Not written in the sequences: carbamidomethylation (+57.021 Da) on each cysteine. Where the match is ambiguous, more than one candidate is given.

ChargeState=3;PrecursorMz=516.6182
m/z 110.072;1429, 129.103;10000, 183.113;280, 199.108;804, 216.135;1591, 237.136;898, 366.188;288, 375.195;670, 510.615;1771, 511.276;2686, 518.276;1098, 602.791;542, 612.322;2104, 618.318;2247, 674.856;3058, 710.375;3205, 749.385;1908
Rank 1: KALAEASKHTAHGAR (0.99)
Mods: none
Molecular formula: C65H110N24O20
Mass error: -0.0 ppm
Explained intensity: 65%
Bond coverage: 7 of 14
Source protein: Dual-action ribosomal maturation protein DarP (darP, Q88PA9)
Location: 51-65
Taxon: Pseudomonas putida
Fragment ions:
m/z 110.072: imm. H
m/z 183.113: b_2-NH3
m/z 216.135: internal SK
m/z 366.188: y_7-H2O++
m/z 375.195: y_7++
m/z 510.615: precursor-H2O+++
m/z 511.276: y_5
m/z 518.276: y_10++
m/z 612.322: y_6
m/z 618.318: y_12++
m/z 674.856: y_13++
m/z 710.375: y_14++
m/z 749.385: y_7

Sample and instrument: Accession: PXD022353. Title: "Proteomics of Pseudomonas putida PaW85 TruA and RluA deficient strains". Sampled organism(s): Pseudomonas putida KT2440. Sample conditions: strain: PaW85 (KT2440 isogenic); material: whole cells; genotype: truA deletion; medium: M9 glucose + casamino acids; time: mid-log phase. Digestion protease: trypsin. The mass spectrometer used for acquisition was LTQ Orbitrap XL.